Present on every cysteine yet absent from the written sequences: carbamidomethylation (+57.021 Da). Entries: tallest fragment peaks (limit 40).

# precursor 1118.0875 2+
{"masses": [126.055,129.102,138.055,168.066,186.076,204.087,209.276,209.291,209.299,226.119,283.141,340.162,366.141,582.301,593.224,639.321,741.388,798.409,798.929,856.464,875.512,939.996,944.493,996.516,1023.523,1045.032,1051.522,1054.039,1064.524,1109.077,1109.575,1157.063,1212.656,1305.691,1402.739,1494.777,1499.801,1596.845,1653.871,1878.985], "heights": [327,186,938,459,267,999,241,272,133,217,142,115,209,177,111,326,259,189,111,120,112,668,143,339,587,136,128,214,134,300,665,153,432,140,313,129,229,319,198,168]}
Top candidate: GGNKPQGPPPPGKPQGPPAQGGSK - fairly confident, 90%
Elemental formula: C97H155N31O30
Backbone bonds with an ion: 11 of 23
Protein: Basic salivary proline-rich protein 1 (PRB1, P04280)
Species: Homo sapiens
Peak identities:
939.996 y20++
1109.575 parent-NH3++
1023.523 y11
1212.656 b13
639.321 b7
1596.845 y17
1402.739 y15
1109.077 parent-H2O++
741.388 y8
1499.801 y16
226.119 int PQ
1653.871 y18
798.409 y9
129.102 y1-H2O
582.301 b6
1878.985 y20
944.493 b20++
283.141 int PQG
1305.691 y14
1045.032 b23++
1494.777 b16
340.162 b4-NH3
798.929 y17++

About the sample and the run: Origin (species): Homo sapiens. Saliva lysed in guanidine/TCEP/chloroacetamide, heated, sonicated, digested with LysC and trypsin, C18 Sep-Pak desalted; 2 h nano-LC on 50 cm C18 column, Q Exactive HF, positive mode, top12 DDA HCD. Conditions of this sample: material: stimulated saliva; extract: LysC and trypsin digest; method: nano-LC C18 reversed phase, Q Exactive HF, top12 DDA HCD. Ions fragmented via HCD.